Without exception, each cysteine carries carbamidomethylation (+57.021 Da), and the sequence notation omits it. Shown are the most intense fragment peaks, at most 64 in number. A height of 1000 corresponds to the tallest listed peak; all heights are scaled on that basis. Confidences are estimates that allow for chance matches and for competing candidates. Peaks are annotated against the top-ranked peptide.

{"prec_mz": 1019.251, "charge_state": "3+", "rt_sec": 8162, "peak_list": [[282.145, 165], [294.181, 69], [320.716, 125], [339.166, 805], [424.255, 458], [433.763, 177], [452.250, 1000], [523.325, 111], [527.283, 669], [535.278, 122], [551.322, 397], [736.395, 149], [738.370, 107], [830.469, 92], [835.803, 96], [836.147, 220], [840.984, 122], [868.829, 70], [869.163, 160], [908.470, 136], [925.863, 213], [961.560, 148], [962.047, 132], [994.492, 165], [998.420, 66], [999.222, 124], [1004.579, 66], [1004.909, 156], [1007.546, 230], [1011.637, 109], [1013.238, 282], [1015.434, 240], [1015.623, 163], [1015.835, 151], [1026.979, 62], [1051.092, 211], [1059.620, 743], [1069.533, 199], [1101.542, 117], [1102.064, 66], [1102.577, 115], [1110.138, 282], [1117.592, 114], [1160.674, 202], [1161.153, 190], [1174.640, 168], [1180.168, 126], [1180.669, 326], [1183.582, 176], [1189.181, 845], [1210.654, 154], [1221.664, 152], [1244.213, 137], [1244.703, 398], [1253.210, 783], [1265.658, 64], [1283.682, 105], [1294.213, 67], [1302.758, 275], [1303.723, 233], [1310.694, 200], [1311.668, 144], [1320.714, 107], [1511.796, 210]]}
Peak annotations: 320.716 = y(5) 2+, 433.763 = y(7) 2+, 840.984 = y(15) 2+, 961.560 = y(17) 2+, 1059.620 = y(19) 2+, 1110.138 = y(20) 2+, 1160.674 = y(21) 2+, 1189.181 = y(22) 2+, 1253.210 = y(23) 2+, 1302.758 = y(24) 2+, 282.145 = b(3), 339.166 = b(4), 452.250 = b(5), 551.322 = b(6), 736.395 = b(8), 1051.092 = y(19)-NH3 2+, 1180.168 = y(22)-H2O 2+, 1180.669 = y(22)-NH3 2+, 1244.213 = y(23)-H2O 2+, 1244.703 = y(23)-NH3 2+, 1294.213 = y(24)-NH3 2+, 1117.592 = b(12)-NH3, 424.255 = a(5), 523.325 = a(6), 1013.238 = p-H2O 3+
Rank 1: [Gln->pyro-Glu]-QAVGLVQGTTPVLQGLNGAVFRPEVPLRR - 90%
Calculated monoisotopic mass: 3054.7091 Da
Share of listed intensity explained: 58%
Backbone bonds with an ion: 12 of 28
Measured neutral mass: 3054.731 Da
Order taken from the database: Q1-V3, P11-V12, L13-Q14, G15-R22, P23-E24, V25-R29

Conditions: The sample was taken from Homo sapiens. Recorded for this sample: material: cell lysate tryptic digest; method: 1D RP UHPLC-MS/MS, 180 min gradient. The spectra were recorded with HCD fragmentation.